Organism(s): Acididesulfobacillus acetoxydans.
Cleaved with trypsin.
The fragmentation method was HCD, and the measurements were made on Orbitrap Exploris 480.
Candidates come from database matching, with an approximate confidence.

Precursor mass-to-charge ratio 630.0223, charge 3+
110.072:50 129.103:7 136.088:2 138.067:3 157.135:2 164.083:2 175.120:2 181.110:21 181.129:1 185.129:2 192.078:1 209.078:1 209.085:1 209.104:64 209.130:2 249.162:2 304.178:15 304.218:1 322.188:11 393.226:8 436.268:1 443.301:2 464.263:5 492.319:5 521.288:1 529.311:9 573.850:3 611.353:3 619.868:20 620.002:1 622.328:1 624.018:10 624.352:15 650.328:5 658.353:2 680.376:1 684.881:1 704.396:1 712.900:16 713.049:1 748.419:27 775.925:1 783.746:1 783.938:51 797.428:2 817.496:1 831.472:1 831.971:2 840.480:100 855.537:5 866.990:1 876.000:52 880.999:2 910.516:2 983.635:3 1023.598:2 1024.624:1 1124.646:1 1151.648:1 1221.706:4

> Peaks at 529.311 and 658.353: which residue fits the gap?
A difference of 129.042 is observed; it matches glutamate (E), residue mass 129.043.

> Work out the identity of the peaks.
175.120 [y1], 529.311 [y5], 658.353 [y6], 619.868 [y11++], 712.900 [y13++], 748.419 [y14++], 783.938 [y15++], 840.480 [y16++], 876.000 [y17++], 209.104 [b2], 322.188 [b3], 393.226 [b4], 464.263 [b5], 521.288 [b6], 650.328 [b7], 680.376 [b13++], 797.428 [y7-NH3], 910.516 [y8-NH3], 1023.598 [y9-NH3], 1124.646 [y10-NH3], 1221.706 [y11-NH3], 611.353 [y11-NH3++], 831.472 [y16-H2O++], 831.971 [y16-NH3++], 866.990 [y17-H2O++], 304.178 [b3-H2O], 181.110 [a2], 436.268 [a5], 624.018 [p-H2O+++], 157.135 [internal AL-CO], 185.129 [internal AL], 110.072 [imm(H)], 624.352 [p-H2O+++ M+1]

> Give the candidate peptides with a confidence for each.
1. HALAAGEPTLLREPLSGR (99%)

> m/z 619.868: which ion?
m/z: 619.868 | Ion: y11++ | Description: the last 11 residues (PTLLREPLSGR), charge 2+

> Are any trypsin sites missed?
The chain stayed uncut after R12, which makes 1.

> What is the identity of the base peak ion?
mz=840.480; ion=y16++; description=the last 16 residues (LAAGEPTLLREPLSGR), charge 2+

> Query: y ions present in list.
y1, y5, y6, y11, y13, y14, y15, y16 and y17.